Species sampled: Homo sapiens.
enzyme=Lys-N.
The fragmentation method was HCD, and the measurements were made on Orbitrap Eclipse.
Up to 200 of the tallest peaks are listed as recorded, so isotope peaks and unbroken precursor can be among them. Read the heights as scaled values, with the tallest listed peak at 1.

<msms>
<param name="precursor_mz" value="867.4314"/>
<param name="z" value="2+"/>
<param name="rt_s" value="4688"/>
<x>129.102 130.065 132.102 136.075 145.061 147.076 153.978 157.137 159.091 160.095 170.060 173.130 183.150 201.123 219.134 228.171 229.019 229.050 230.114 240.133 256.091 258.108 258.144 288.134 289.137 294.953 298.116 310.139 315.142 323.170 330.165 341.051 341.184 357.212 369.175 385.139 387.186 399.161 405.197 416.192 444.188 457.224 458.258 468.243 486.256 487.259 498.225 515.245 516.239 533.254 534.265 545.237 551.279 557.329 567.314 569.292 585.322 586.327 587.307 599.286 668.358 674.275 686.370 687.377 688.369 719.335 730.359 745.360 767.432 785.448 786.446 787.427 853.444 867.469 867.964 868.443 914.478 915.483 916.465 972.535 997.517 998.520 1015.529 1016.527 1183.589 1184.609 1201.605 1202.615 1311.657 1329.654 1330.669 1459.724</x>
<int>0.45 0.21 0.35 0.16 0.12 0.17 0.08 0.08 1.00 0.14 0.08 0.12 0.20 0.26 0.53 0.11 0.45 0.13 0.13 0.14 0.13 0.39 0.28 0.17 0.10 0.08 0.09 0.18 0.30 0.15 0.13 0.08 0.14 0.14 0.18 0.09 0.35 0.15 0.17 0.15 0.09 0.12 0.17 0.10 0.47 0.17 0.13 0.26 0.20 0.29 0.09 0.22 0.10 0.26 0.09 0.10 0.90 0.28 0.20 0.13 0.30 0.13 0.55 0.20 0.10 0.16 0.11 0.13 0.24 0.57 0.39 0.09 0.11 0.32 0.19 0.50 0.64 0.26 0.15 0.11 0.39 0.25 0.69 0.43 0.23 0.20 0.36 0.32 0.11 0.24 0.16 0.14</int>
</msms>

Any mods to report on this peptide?
Negative.

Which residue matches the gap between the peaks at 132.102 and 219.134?
The gap equals 87.032 and corresponds to serine (S), which has a residue mass of 87.032.

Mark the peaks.
mz,ion
132.102,y1+
145.061,GS internal
159.091,W immonium
160.095,W immonium M+1
201.123,y2-H2O+
219.134,y2+
230.114,QE-CO internal
240.133,b2-H2O+
258.108,QE internal
258.144,b2+
288.134,TW internal
315.142,WQ internal
330.165,TVE internal
369.175,b3-H2O+
387.186,b3+
405.197,y4+
416.192,TWQ internal
444.188,WQE internal
458.258,a4+
468.243,b4-H2O+
486.256,b4+
487.259,b4+ M+1
515.245,y5-H2O+
533.254,y5+
545.237,ETWQ internal
557.329,a5+
567.314,b5-H2O+
585.322,b5+
586.327,b5+ M+1
668.358,b6-H2O+
686.370,b6+
687.377,b6+ M+1
719.335,y6+
767.432,b7-H2O+
785.448,b7+
786.446,b7+ M+1
914.478,b8+
915.483,b8+ M+1
997.517,b9-H2O+
998.520,b9-H2O+ M+1
1015.529,b9+
1016.527,b9+ M+1
1183.589,b10-H2O+
1201.605,b10+
1202.615,b10+ M+1
1311.657,b11-H2O+
1329.654,b11+
1330.669,b11+ M+1

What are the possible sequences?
{"KEEVVTVETWQEGSL": "98%"}

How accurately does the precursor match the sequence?
The error is -2.1 ppm, given a calculated m/z of 867.4332.